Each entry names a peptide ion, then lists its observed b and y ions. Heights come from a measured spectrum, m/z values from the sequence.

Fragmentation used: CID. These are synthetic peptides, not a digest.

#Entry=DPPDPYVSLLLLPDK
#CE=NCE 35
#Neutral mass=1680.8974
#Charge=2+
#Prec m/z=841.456
* 262.140   2 y2
* 310.140   7 b3
* 359.193   45 y3
* 425.167   37 b4
* 449.784   2 y8++
* 472.277   31 y4
* 499.318   2 y9++
* 522.219   2 b5
* 580.850   8 y10++
* 585.361   15 y5
* 629.376   14 y11++
* 685.283   9 b6
* 686.890   5 y12++
* 698.445   19 y6
* 735.416   69 y13++
* 784.351   100 b7
* 811.529   9 y7
* 871.383   6 b8
* 898.561   29 y8
* 984.467   9 b9
* 997.629   13 y9
* 1097.551   11 b10
* 1160.693   5 y10
* 1210.635   28 b11
* 1257.745   87 y11
* 1323.719   52 b12
* 1372.772   9 y12
* 1469.825   39 y13
* 1535.799   2 b14

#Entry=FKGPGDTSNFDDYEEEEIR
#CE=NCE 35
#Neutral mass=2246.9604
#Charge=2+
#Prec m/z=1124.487
* 417.246   5 y3
* 546.288   9 y4
* 602.293   17 b6
* 675.331   12 y5
* 703.341   4 b7
* 790.373   2 b8
* 804.373   10 y6
* 881.358   2 y14++
* 904.416   4 b9
* 958.395   34 y16++
* 967.437   55 y7
* 980.890   1 b17++
* 986.906   100 y17++
* 1051.484   19 b10
* 1082.464   46 y8
* 1166.511   21 b11
* 1197.491   24 y9
* 1281.538   25 b12
* 1344.559   22 y10
* 1444.602   2 b13
* 1458.602   13 y11
* 1545.634   20 y12
* 1573.644   4 b14
* 1646.682   44 y13
* 1702.687   4 b15
* 1761.709   4 y14
* 1818.730   2 y15
* 1831.729   2 b16
* 1915.783   4 y16
* 1960.772   5 b17
* 1972.804   9 y17